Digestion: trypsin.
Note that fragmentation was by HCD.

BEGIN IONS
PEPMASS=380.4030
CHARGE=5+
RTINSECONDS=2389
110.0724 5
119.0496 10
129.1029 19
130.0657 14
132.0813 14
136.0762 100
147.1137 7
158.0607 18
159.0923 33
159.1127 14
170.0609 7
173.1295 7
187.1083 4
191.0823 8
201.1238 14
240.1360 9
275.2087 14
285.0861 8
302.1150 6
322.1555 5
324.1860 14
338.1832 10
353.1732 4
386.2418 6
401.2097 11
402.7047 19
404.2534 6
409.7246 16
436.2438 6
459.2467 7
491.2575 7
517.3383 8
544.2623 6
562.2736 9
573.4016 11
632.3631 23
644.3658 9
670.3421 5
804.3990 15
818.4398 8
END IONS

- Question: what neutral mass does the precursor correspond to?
  1896.979 Da. Working: subtract the proton mass 1.00728 from the m/z, then multiply by 5.

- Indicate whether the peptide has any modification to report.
  Negative.

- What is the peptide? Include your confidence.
  1. VTHHSIELYWDLEKK [0.99]

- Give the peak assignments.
  immonium H = 110.0724, y1-18 = 129.1029, immonium Y = 136.0762, y1 = 147.1137, immonium W = 159.0923, a2 = 173.1295, b2 = 201.1238, y2 = 275.2087, internal-WD = 302.1150, b3 = 338.1832, y3-18 = 386.2418, y6-17(2+) = 401.2097, b7(2+) = 402.7047, y3 = 404.2534, y6(2+) = 409.7246, b8(2+) = 459.2467, y7(2+) = 491.2575, y4 = 517.3383, b5-18 = 544.2623, b5 = 562.2736, y5 = 632.3631, b7 = 804.3990, y6 = 818.4398

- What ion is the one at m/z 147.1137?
  What appears at m/z 147.1137 is y1, namely the last residue (K), charge 1+.

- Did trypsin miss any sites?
  The count is 1, after K14.

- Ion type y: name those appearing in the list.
  y1, y2, y3, y4, y5, y6 and y7.

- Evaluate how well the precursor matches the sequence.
  A theoretical m/z of 380.4020 puts the error at +2.7 ppm.